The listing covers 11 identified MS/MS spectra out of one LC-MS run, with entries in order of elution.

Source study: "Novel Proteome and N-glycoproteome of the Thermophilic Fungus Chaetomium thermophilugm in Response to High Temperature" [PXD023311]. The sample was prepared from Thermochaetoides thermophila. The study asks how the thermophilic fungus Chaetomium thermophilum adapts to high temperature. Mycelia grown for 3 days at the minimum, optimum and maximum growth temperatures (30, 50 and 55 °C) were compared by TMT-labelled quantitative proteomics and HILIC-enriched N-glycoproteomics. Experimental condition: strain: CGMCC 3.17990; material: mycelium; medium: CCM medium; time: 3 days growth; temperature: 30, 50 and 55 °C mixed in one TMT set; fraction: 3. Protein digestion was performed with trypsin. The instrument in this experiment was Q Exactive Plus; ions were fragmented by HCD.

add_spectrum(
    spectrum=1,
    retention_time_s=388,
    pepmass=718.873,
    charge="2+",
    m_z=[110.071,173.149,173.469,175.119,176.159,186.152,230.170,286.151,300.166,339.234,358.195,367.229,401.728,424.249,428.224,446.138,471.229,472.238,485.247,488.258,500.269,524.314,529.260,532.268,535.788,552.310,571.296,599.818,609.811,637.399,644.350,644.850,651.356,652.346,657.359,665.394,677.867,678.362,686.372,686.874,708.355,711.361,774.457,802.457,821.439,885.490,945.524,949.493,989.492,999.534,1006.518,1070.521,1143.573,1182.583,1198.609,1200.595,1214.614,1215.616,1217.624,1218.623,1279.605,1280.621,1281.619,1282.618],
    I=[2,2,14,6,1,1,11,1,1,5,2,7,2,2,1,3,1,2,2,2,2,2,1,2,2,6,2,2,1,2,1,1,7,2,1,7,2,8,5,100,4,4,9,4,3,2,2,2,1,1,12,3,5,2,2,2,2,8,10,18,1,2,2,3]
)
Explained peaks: 175.12 (y1), 488.26 (y4), 1070.52 (y9), 367.23 (b1), 424.25 (b2), 552.31 (b3), 665.39 (b4), 802.46 (b5), 401.73 (b5^2+), 949.49 (b6), 532.27 (b7^2+), 286.15 (y2-17), 471.23 (y4-17), 571.30 (y5-64), 708.36 (y6-64), 821.44 (y7-64), 1006.52 (y9-64), 885.49 (b6-64), 999.53 (b7-64), 339.23 (a1), 524.31 (a3), 637.40 (a4), 774.46 (a5), 686.87 (prec-64^2+), 110.07 (imm H), 230.17 (intact tag)
Hits:
1. [TMT6plex]-HGQLHM[Oxidation]NAQR - 99%
Elemental formula: C56[13C]4H98N21[15N]O17S | Residues the ladder does not order: A8-Q9

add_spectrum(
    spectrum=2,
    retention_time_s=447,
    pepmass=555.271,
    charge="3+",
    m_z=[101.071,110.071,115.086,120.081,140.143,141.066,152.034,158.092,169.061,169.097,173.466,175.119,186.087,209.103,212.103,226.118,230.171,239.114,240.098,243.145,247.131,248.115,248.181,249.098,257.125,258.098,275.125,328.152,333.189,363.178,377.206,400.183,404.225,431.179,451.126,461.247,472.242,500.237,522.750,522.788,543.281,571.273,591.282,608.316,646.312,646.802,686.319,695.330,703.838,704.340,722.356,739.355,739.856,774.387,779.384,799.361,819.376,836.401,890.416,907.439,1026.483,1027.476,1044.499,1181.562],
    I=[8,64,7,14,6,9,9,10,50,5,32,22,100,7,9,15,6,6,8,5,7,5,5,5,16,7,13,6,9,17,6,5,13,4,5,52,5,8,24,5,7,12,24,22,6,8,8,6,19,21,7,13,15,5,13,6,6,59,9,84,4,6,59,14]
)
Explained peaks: 175.12 (y1), 774.39 (y6), 377.21 (b1), 890.42 (b5), 158.09 (y1-17), 571.27 (y9-17^2+), 101.07 (imm Q), 230.17 (intact tag)
Hits:
1. [TMT6plex]-M[Oxidation]EQQQQQQSQR - 90%
Elemental formula: C62[13C]4H111N22[15N]O25S | Residues the ladder does not order: E2-Q5, Q6-Q10

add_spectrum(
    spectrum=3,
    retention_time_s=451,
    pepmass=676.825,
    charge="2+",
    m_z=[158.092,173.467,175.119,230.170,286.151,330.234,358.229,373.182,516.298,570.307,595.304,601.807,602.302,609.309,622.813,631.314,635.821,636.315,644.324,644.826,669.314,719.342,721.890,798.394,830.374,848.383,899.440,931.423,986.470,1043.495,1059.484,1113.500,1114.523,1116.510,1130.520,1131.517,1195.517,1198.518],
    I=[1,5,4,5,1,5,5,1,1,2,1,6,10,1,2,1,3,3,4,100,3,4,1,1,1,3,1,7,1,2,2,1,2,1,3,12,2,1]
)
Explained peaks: 175.12 (y1), 719.34 (y9), 848.38 (y10), 358.23 (b1), 158.09 (y1-17), 286.15 (y3-17), 373.18 (y4-17), 830.37 (y10-18), 931.42 (y11-64), 570.31 (b3-64), 798.39 (b7-64), 899.44 (b8-64), 986.47 (b9-64), 1043.50 (b10-64), 330.23 (a1), 644.83 (prec-64^2+), 230.17 (intact tag)
Hits:
1. [TMT6plex]-QM[Oxidation]EGGGGTSGAR - 90%
Elemental formula: C49[13C]4H90N17[15N]O21S | Residues the ladder does not order: G4-A11

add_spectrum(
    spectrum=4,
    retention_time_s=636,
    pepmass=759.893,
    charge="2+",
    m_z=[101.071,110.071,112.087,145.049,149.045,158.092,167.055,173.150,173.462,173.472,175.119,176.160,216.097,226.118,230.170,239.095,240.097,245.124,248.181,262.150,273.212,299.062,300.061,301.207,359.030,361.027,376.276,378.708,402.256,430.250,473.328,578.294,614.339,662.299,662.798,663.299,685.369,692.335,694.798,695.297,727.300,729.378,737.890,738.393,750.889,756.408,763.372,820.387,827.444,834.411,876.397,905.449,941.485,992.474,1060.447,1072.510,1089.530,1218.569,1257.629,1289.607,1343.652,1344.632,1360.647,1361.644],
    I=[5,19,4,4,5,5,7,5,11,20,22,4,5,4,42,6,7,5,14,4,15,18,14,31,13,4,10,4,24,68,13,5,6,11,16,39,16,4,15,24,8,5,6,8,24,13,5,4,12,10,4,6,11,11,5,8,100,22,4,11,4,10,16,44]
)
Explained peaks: 175.12 (y1), 262.15 (y2), 578.29 (y5), 692.34 (y6), 763.37 (y7), 834.41 (y8), 905.45 (y9), 992.47 (y10), 1089.53 (y11), 1218.57 (y12), 301.21 (b1), 430.25 (b2), 614.34 (b4), 685.37 (b5), 756.41 (b6), 827.44 (b7), 941.49 (b8), 1257.63 (b11), 158.09 (y1-17), 245.12 (y2-17), 1072.51 (y11-17), 738.39 (b6-18), 273.21 (a1), 402.26 (a2), 750.89 (prec-18^2+), 216.10 (internal NT), 101.07 (imm Q), 112.09 (imm R-17), 230.17 (intact tag)
Hits:
1. [TMT6plex]-AEPSAAANTSQSR - 99%
Elemental formula: C58[13C]4H104N19[15N]O24 | Residues the ladder does not order: T9-Q11

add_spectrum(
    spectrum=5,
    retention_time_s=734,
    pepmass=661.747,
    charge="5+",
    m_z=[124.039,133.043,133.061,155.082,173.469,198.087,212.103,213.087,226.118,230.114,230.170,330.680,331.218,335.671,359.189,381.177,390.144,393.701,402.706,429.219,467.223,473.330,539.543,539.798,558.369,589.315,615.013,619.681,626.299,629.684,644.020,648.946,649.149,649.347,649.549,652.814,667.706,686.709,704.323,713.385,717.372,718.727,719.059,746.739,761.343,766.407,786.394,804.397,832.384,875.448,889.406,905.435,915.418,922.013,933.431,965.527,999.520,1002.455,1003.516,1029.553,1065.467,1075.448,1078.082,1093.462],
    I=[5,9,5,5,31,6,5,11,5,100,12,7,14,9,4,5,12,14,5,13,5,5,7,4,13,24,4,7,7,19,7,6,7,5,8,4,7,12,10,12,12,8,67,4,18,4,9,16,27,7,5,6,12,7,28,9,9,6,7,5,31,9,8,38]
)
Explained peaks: 473.33 (y2), 558.37 (y5^2+), 922.01 (y12^2+), 615.01 (y12^3+), 965.53 (y13^2+), 644.02 (y13^3+), 667.71 (y14^3+), 1029.55 (y15^2+), 686.71 (y15^3+), 1078.08 (y16^2+), 719.06 (y16^3+), 589.32 (b5), 717.37 (b7), 804.40 (b8), 875.45 (b9), 1003.52 (b11), 786.39 (b8-18), 648.95 (prec-64^5+), 212.10 (internal SAA-18), 226.12 (internal PGA), 230.11 (internal SAA), 230.17 (intact tag), 649.15 (prec-64^5+ iso1), 649.35 (prec-64^5+ iso2), 649.55 (prec-64^5+ iso3)
Hits:
1. [TMT6plex]-GGSSAAGSAAGM[Oxidation]PGASGNAQNQDK[TMT6plex]ERPK[TMT6plex] - 90%
Elemental formula: C126[13C]12H229N40[15N]3O48S | Residues the ladder does not order: G1-A5, A6-G7, A10-G11, G17-D23, K24-R26, P27-K28

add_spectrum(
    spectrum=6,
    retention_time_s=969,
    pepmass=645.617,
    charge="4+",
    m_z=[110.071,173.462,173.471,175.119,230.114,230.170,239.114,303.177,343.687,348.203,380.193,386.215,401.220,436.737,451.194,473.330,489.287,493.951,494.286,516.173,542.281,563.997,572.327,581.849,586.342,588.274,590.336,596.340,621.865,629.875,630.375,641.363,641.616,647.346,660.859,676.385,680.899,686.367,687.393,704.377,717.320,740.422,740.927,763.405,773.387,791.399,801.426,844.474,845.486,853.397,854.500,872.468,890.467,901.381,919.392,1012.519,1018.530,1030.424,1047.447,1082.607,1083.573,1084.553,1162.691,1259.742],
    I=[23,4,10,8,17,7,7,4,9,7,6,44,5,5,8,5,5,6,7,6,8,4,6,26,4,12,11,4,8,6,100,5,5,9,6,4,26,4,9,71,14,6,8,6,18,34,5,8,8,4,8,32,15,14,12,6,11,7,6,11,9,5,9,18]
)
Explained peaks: 473.33 (y2), 1162.69 (y9), 581.85 (y9^2+), 1259.74 (y10), 630.38 (y10^2+), 680.90 (y11^2+), 854.50 (y14^2+), 489.29 (b3), 590.34 (b4), 704.38 (b5), 801.43 (b6), 872.47 (b7), 1082.61 (b9), 660.86 (b11^2+), 621.87 (y10-17^2+), 740.42 (y12-18^2+), 845.49 (y14-18^2+), 572.33 (b4-18), 686.37 (b5-18), 676.39 (a5), 844.47 (a7), 641.36 (prec-17^4+), 239.11 (internal HT), 348.20 (internal PLH), 380.19 (internal NPAP), 110.07 (imm H), 230.17 (intact tag), 641.62 (prec-17^4+ iso1), 740.93 (y12-18^2+ iso1)
Hits:
1. [TMT6plex]-TSATNPAPLHTPPGPNAPRPK[TMT6plex] - 99%
Elemental formula: C109[13C]8H189N31[15N]2O32 | Residues the ladder does not order: T1-A3, P8-L9, P13-R19, P20-K21

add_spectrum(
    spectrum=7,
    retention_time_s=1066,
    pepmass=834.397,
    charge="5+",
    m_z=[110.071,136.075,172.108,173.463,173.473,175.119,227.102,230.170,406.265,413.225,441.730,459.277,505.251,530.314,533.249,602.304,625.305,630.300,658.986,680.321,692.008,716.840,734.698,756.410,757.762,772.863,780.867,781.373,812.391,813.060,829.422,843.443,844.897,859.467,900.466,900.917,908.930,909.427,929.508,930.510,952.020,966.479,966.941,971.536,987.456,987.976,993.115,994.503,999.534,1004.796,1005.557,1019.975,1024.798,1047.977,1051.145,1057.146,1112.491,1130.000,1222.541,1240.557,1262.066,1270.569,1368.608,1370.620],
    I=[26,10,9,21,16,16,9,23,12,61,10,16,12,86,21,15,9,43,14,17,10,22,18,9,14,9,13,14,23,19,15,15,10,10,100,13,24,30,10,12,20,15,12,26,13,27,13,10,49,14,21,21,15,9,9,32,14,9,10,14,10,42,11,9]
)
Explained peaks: 175.12 (y1), 413.23 (y3), 625.31 (y5), 716.84 (y13^2+), 780.87 (y14^2+), 844.90 (y15^2+), 908.93 (y16^2+), 1047.98 (y18^2+), 1270.57 (y22^2+), 1024.80 (y28^3+), 1057.15 (y29^3+), 459.28 (b2), 530.31 (b3), 756.41 (b5), 843.44 (b6), 900.47 (b7), 999.53 (b8), 1262.07 (y22-17^2+), 971.54 (a8), 227.10 (internal PE), 533.25 (internal PSGPGH), 110.07 (imm H), 136.08 (imm Y), 230.17 (intact tag), 781.37 (y14^2+ iso1), 909.43 (y16^2+ iso1)
Hits:
1. [TMT6plex]-TQAPESGVPPSGPGHPGQYYDQQQGGYYGGPRPDHTR - 90%
Elemental formula: C179[13C]4H264N53[15N]O59 | Residues the ladder does not order: T1-Q2, P4-E5, P10-H15, P16-Y19, Y20-D21, G25-R32, P33-D34, H35-T36

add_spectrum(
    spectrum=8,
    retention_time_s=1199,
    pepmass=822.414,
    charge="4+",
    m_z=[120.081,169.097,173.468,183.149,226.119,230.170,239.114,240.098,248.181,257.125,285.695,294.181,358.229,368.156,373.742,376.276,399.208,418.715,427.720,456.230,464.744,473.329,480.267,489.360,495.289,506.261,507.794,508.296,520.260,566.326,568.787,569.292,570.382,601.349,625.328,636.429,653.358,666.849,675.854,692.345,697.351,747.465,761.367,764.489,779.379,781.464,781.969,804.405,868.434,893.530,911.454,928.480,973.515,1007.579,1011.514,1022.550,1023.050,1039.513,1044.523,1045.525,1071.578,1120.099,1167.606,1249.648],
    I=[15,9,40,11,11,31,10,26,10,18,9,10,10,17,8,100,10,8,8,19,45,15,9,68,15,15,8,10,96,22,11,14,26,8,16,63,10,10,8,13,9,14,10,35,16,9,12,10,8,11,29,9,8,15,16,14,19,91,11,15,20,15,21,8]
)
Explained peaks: 376.28 (y1), 489.36 (y2), 636.43 (y3), 764.49 (y4), 893.53 (y5), 1007.58 (y6), 1167.61 (y7), 358.23 (b1), 495.29 (b2), 566.33 (b3), 653.36 (b4), 399.21 (b6^2+), 427.72 (b7^2+), 911.45 (b8), 456.23 (b8^2+), 1039.51 (b9), 520.26 (b9^2+), 568.79 (b10^2+), 1249.65 (b11), 625.33 (b11^2+), 675.85 (b12^2+), 804.41 (b14^2+), 868.43 (b15^2+), 747.47 (y4-17), 418.72 (b7-18^2+), 666.85 (b12-18^2+), 1011.51 (a9), 226.12 (internal QP), 257.13 (internal QQ), 569.29 (internal PLTEQ), 697.35 (internal PLTEQQ), 120.08 (imm F), 230.17 (intact tag)
Hits:
1. [TMT6plex]-QHASGSGGQPLTEQQQQQC[Carbamidomethyl]NEQFIK[TMT6plex] - 99%
Elemental formula: C132[13C]8H222N40[15N]2O47S | Residues the ladder does not order: G5-S6, E13-Q14

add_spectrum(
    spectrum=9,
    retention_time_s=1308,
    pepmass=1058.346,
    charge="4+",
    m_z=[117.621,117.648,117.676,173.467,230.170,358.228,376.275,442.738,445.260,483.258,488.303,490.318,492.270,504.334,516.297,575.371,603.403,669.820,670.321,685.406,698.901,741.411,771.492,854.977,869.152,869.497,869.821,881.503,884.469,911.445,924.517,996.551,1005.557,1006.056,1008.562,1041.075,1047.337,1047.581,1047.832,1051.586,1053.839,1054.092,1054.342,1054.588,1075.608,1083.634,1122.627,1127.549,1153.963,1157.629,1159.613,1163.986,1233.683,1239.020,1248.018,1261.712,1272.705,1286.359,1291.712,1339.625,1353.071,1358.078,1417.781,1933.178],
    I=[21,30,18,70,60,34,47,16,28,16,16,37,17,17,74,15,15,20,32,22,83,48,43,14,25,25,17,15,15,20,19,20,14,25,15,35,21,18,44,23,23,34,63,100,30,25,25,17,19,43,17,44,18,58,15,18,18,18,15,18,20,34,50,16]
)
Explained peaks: 376.28 (y1), 490.32 (y2), 603.40 (y3), 771.49 (y5), 1083.63 (y8), 1075.61 (y19^2+), 1261.71 (y23^2+), 1417.78 (y26^2+), 1163.99 (y31^3+), 1239.02 (y34^3+), 1291.71 (y36^3+), 358.23 (b1), 445.26 (b2), 516.30 (b3), 741.41 (b6), 698.90 (b11^2+), 854.98 (b14^2+), 1005.56 (b17^2+), 1041.08 (b18^2+), 869.15 (b23^3+), 1153.96 (b32^3+), 996.55 (b17-18^2+), 488.30 (a3), 1053.84 (prec-18^4+), 1054.09 (prec-17^4+), 230.17 (intact tag), 1006.06 (b17^2+ iso1), 1054.34 (prec-17^4+ iso1), 1054.59 (prec-17^4+ iso2)
Hits:
1. [TMT6plex]-QSAPGAPGSGK[TMT6plex]PSQTTVAPIGTRPSVTSAPTNPALNK[TMT6plex] - 90%
Elemental formula: C175[13C]12H312N49[15N]3O58 | Residues the ladder does not order: P4-A6, P7-K11, P12-Q14, T15-V17, P19-R23, P24-A29, P30-N32, P33-A34

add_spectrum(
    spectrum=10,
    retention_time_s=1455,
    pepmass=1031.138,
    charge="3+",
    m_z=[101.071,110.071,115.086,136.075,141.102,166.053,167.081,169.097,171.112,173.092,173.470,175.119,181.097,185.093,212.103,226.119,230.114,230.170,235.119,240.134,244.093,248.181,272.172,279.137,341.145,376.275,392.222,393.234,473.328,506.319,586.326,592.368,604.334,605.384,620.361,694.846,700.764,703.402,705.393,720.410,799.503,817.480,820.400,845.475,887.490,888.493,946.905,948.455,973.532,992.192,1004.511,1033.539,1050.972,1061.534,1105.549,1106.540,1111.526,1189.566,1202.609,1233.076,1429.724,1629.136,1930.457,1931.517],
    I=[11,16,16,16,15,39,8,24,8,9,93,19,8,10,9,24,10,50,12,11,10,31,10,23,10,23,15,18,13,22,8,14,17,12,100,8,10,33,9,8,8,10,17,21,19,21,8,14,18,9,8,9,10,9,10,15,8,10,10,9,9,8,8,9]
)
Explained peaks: 166.05 (y1), 279.14 (y2), 393.23 (b1), 506.32 (b2), 620.36 (b3), 845.48 (b5), 973.53 (b6), 1202.61 (b8), 1111.53 (y10-18), 592.37 (a3), 817.48 (a5), 101.07 (imm Q), 110.07 (imm H), 136.08 (imm Y), 230.17 (intact tag)
Hits:
1. [TMT6plex]-YLNPQQNDNAM[Oxidation]DTDPHAGLTQDQIM[Oxidation] - 90%
Elemental formula: C125[13C]4H200N35[15N]O48S2 | Residues the ladder does not order: P4-Q5, N7-D8, N9-Q23

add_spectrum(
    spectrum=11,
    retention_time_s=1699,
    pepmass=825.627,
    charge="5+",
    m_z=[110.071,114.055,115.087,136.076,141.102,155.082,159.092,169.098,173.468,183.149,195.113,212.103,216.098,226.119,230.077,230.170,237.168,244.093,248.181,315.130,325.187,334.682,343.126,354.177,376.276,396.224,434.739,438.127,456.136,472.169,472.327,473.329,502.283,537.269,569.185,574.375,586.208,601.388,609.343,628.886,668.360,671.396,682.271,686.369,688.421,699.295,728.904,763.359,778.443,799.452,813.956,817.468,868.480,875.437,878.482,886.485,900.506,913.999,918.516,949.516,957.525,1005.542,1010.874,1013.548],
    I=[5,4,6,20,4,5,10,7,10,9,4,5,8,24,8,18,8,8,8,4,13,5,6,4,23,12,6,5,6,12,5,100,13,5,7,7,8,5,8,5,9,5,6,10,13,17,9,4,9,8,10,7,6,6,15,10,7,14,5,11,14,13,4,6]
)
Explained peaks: 376.28 (y1), 473.33 (y2), 237.17 (y2^2+), 574.38 (y3), 688.42 (y4), 817.47 (y5), 918.52 (y6), 1005.54 (y7), 1010.87 (y26^3+), 114.06 (b1), 343.13 (b3), 472.17 (b4), 586.21 (b5), 699.30 (b6), 671.40 (y4-17), 799.45 (y5-18), 900.51 (y6-18), 569.19 (b5-17), 682.27 (b6-17), 315.13 (a3), 141.10 (internal AP-28), 155.08 (internal GP), 169.10 (internal AP), 195.11 (internal PP), 216.10 (internal QS), 226.12 (internal PQ), 230.08 (internal DN), 244.09 (internal NE), 325.19 (internal NIP), 396.22 (internal PQVA), 537.27 (internal PPSGPT), 230.17 (intact tag)
Hits:
1. [Acetyl]-ADNENIPQVAPPSGPTPEPK[TMT6plex]PAAVAEAAQSTENTPK[TMT6plex] - 90%
Elemental formula: C173[13C]8H289N45[15N]2O62 | Residues the ladder does not order: D2-N3, P7-A10, P11-Q29